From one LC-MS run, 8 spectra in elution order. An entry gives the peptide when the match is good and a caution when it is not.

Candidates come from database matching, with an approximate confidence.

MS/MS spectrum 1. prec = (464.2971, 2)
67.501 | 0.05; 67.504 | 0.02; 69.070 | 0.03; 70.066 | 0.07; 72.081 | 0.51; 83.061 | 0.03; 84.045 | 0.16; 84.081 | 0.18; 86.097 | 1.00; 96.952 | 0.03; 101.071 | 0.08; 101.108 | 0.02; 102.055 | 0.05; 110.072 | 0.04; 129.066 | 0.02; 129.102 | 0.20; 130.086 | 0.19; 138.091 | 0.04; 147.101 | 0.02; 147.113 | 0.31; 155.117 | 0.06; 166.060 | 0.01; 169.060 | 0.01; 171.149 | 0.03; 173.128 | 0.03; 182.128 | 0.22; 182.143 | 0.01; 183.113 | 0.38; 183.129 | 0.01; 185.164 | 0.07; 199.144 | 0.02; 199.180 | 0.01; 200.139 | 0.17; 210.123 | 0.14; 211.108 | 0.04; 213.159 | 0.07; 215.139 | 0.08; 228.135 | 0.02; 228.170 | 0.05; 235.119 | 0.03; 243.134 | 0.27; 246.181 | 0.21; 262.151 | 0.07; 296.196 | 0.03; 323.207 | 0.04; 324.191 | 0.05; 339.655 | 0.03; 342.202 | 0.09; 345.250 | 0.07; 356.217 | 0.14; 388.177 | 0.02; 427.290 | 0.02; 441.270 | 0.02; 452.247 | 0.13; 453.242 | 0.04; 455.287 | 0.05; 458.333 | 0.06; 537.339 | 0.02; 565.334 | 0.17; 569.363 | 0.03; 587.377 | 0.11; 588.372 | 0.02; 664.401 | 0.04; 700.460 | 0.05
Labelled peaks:
72.081 → imm(V)
84.045 → imm(E-H2O)
84.081 → imm(K-NH3)
86.097 → imm(L/I)
101.071 → a1
101.108 → imm(K)
102.055 → imm(E)
129.102 → y1-H2O
130.086 → y1-NH3
147.113 → y1
171.149 → int(VV-CO)
185.164 → int(VI-CO)
199.144 → int(VV)
200.139 → a2
210.123 → b2-H2O
211.108 → b2-NH3
213.159 → int(VI)
215.139 → int(IE-CO)
228.135 → b2
228.170 → y2-H2O
243.134 → int(IE)
246.181 → y2
323.207 → b3-H2O
324.191 → b3-NH3
342.202 → int(VIE)
345.250 → y3
356.217 → int(IEL)
441.270 → int(ELVV)
452.247 → b4-H2O
455.287 → parent-H2O^2+
458.333 → y4
565.334 → b5-H2O
569.363 → y5-H2O
587.377 → y5
664.401 → b6-H2O
700.460 → y6
First choice: QVIELVVK
ID confidence: confident, 99%

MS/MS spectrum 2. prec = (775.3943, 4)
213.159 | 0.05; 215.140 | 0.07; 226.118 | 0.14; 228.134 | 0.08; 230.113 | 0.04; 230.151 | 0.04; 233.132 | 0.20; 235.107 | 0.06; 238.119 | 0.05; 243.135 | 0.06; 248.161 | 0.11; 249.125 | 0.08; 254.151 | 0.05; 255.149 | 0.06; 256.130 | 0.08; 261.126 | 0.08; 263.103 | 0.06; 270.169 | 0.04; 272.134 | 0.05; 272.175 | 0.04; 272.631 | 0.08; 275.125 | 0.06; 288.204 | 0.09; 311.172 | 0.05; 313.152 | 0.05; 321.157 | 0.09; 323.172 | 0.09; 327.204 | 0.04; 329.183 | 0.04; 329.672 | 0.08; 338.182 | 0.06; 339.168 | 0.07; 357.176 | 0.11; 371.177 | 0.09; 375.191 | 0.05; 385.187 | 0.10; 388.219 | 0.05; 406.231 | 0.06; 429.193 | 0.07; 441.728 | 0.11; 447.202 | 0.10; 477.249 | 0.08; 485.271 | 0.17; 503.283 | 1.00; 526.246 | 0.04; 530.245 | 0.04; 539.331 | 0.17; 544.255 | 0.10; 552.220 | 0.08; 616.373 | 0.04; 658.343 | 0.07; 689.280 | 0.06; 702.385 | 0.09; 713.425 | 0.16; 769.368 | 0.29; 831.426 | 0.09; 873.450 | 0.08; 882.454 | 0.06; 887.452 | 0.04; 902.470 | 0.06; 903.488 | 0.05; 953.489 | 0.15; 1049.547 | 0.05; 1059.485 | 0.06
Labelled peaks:
226.118 → int(PQ)
230.151 → y2-H2O
238.119 → int(PGT-H2O)
248.161 → y2
256.130 → int(PGT)
272.631 → b5^2+
275.125 → int(HH)
321.157 → b6^2+
323.172 → int(PPQ)
357.176 → int(PGTT)
371.177 → int(C[Carbamidomethyl]PI)
385.187 → b7^2+
388.219 → y4-H2O
406.231 → y4
429.193 → b4-H2O
441.728 → b8^2+
447.202 → b4
477.249 → b9^2+
485.271 → y5-H2O
503.283 → y5
526.246 → b5-H2O
544.255 → b5
616.373 → y6
713.425 → y7
769.368 → b7
873.450 → y8
882.454 → b8
953.489 → b9
1049.547 → b10-NH3
First choice: KGC[Carbamidomethyl]TPPQLALAWLHHQGNDVC[Carbamidomethyl]PIPGTTK as its M+2 isotope
ID confidence: probable, 90%

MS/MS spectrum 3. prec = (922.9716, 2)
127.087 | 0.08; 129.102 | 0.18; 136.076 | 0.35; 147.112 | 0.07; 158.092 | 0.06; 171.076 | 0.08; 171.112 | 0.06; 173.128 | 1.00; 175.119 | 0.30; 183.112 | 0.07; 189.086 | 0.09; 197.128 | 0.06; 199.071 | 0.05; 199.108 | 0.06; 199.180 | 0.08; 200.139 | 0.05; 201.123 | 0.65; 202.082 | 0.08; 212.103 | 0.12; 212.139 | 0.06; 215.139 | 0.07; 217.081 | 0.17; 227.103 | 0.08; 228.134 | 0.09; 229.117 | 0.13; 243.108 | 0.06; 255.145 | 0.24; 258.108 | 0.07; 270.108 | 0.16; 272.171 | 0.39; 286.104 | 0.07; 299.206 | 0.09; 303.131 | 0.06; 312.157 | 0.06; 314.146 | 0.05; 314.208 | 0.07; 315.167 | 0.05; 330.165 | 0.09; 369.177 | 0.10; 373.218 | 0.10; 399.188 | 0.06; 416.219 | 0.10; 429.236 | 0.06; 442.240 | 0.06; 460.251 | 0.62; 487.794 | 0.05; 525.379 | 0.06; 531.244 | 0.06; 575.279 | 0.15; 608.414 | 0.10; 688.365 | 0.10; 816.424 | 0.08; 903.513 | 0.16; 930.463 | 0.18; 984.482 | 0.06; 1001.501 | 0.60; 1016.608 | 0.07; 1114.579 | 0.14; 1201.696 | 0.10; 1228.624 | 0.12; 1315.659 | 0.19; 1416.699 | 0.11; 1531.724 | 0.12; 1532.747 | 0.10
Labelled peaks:
158.092 → y1-NH3
171.076 → int(TS-H2O)
171.112 → int(TP-CO)
173.128 → a2
175.119 → y1
183.112 → b2-H2O
189.086 → int(TS)
199.071 → int(DT-H2O)
199.108 → int(TP)
200.139 → int(NI-CO)
201.123 → b2
202.082 → int(SN)
217.081 → int(DT)
228.134 → int(NI)
229.117 → int(LD)
243.108 → int(NQ)
255.145 → y2-NH3
272.171 → y2
303.131 → int(TSN)
312.157 → int(LDT-H2O)
314.146 → int(ANQ)
314.208 → b3
315.167 → int(SNI)
330.165 → int(LDT)
373.218 → y3
429.236 → b4
442.240 → y4-H2O
460.251 → y4
575.279 → y5
688.365 → y6
816.424 → y7
930.463 → y8
984.482 → y9-NH3
1001.501 → y9
1114.579 → y10
1228.624 → y11
1315.659 → y12
1416.699 → y13
1531.724 → y14
First choice: SLLDTSNIANQLDSTPR
ID confidence: confident, 99%

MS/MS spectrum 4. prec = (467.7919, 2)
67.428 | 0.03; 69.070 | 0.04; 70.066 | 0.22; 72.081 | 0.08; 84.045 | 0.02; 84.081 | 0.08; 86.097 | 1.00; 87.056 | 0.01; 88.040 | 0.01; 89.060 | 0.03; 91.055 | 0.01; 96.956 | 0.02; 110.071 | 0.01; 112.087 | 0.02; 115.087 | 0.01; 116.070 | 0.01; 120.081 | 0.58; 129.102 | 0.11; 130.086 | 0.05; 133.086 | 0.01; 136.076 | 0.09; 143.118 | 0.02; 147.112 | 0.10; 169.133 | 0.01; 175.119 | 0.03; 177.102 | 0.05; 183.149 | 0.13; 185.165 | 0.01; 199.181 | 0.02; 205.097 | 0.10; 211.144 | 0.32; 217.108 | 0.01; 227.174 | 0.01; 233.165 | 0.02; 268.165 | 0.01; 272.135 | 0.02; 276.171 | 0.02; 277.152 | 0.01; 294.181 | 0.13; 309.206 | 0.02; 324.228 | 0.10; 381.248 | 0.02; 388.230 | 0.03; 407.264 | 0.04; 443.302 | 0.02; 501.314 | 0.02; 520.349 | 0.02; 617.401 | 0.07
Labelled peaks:
70.066 → imm(P)
84.081 → imm(K-NH3)
86.097 → imm(L/I)
120.081 → imm(F)
129.102 → y1-H2O
130.086 → y1-NH3
147.112 → y1
177.102 → a2
183.149 → int(IP-CO)
199.181 → int(LI-CO)
205.097 → b2
211.144 → int(IP)
227.174 → int(LI)
268.165 → int(GIP)
276.171 → y2-H2O
277.152 → y2-NH3
294.181 → y2
309.206 → y5^2+
324.228 → int(IPL)
381.248 → int(GIPL)
407.264 → y3
520.349 → y4
617.401 → y5
First choice: FGIPLIFK
ID confidence: confident, 99%

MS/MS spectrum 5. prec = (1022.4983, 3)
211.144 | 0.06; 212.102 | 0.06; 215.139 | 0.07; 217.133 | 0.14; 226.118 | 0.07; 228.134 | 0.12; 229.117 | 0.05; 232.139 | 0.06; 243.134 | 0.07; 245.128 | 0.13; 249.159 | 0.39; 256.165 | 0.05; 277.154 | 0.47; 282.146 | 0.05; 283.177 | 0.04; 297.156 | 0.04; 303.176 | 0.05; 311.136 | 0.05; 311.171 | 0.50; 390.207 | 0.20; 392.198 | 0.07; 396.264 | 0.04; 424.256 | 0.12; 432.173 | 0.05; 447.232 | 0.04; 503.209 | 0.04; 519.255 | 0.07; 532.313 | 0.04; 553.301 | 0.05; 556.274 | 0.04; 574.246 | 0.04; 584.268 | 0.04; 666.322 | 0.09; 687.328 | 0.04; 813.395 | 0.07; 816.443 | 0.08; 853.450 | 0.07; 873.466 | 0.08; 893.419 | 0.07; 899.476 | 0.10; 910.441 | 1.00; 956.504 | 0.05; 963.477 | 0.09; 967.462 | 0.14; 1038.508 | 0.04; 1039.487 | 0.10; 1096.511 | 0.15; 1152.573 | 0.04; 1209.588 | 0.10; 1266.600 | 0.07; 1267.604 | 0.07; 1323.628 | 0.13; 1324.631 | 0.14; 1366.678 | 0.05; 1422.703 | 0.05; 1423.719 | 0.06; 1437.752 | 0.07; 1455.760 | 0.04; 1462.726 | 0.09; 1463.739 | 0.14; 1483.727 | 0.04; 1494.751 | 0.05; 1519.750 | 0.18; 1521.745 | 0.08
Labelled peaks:
217.133 → int(PF-CO)
228.134 → int(NL)
232.139 → y2
245.128 → int(PF)
249.159 → a2
256.165 → int(IAA)
277.154 → b2
282.146 → int(PPS)
303.176 → y3
311.171 → int(PVN)
390.207 → y4
392.198 → int(PFF)
424.256 → int(PVNL)
432.173 → int(FHM[Oxidation])
503.209 → int(AFHM[Oxidation])
519.255 → y5
532.313 → b5
666.322 → y6
813.395 → y7
816.443 → b7
893.419 → y8-NH3
899.476 → b8-CH4SO
910.441 → y8
963.477 → b8
1096.511 → y9
1209.588 → y10
1267.604 → y23^2+
1323.628 → y11
1324.631 → y11 M+1
1422.703 → y12
1423.719 → y12 M+1
1519.750 → y13
First choice: LYIAAFHM[Oxidation]PPSSGSAPVNLE[Carbamidomethyl]PFFESAGR
ID confidence: likely, 75%

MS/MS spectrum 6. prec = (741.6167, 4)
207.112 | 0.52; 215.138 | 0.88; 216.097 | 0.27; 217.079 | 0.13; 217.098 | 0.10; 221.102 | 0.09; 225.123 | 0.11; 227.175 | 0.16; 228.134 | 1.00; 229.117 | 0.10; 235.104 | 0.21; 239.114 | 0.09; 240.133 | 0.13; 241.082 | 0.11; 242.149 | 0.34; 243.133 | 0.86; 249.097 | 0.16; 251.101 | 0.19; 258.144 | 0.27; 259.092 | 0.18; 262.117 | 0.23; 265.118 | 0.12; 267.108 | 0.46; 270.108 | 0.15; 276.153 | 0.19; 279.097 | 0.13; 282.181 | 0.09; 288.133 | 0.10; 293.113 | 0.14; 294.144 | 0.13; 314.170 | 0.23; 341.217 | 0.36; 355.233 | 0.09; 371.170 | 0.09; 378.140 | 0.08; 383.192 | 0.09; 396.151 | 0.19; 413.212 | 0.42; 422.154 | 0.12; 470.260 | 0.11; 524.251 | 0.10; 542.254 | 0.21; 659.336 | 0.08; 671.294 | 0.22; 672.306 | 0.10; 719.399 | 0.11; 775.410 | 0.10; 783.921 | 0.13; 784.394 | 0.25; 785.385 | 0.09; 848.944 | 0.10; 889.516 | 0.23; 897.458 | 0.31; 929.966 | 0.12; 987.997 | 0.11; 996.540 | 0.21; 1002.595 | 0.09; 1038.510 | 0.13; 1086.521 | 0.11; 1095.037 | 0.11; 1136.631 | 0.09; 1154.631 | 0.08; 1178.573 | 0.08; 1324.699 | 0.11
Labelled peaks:
207.112 → y3^2+
228.134 → b2
258.144 → y2-H2O
276.153 → y2
314.170 → int(LEA)
341.217 → b3
378.140 → int(EEH-H2O)
396.151 → int(EEH)
413.212 → y3
422.154 → int(YEE)
470.260 → b4
524.251 → y4-H2O
542.254 → y4
671.294 → y5
719.399 → y11^2+
775.410 → b7
783.921 → y12^2+
784.394 → y6
897.458 → y7
929.966 → y14^2+
1086.521 → y17-NH3^2+
1095.037 → y17^2+
1324.699 → y10
First choice: NILEASFNTDYEEIEK[Carbamidomethyl]ILLEEHEK
ID confidence: possible, 55%
Other possibilities: NILEASFNTDYEEIE[Carbamidomethyl]KILLEEHEK (unlikely, 20%)
Same sequence; the site is what is uncertain.

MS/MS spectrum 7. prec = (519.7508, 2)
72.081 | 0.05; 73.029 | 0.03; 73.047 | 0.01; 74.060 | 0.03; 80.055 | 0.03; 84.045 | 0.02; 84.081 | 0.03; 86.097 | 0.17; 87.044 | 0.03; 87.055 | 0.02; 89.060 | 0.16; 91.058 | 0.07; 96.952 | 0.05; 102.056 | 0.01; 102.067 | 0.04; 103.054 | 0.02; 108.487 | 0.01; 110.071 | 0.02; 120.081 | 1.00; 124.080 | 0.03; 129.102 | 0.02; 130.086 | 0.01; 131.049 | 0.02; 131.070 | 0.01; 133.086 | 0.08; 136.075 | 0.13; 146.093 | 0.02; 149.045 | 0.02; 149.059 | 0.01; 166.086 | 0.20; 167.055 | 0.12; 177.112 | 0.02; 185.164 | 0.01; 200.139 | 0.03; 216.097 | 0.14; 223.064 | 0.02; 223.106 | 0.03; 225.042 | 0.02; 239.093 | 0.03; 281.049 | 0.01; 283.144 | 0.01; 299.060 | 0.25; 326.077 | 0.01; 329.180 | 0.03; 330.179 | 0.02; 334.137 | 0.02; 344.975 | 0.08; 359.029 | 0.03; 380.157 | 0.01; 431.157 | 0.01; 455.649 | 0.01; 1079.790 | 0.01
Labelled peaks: -
First choice: no confident match

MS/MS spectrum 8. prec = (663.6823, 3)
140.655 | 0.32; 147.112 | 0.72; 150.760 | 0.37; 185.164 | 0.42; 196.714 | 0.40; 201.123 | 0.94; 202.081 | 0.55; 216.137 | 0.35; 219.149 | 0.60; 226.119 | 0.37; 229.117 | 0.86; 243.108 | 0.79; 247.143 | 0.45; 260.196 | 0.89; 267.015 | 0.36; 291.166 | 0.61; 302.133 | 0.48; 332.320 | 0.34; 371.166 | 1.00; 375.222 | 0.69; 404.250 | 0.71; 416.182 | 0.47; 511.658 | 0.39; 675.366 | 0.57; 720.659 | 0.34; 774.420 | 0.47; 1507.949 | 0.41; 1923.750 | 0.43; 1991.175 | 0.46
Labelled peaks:
147.112 → y1
243.108 → b2
260.196 → y2
302.133 → int(SVD)
371.166 → b3
375.222 → y3
675.366 → y6
774.420 → y7
First choice: NQQLQDLDIFVNSVDIK
ID confidence: possible, 45%
Other possibilities: NQQLQDLDLFVNSVDLK (possible, 45%)
Leucine and isoleucine cannot be told apart here.

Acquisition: The protease used was trypsin. Fragmentation type: HCD.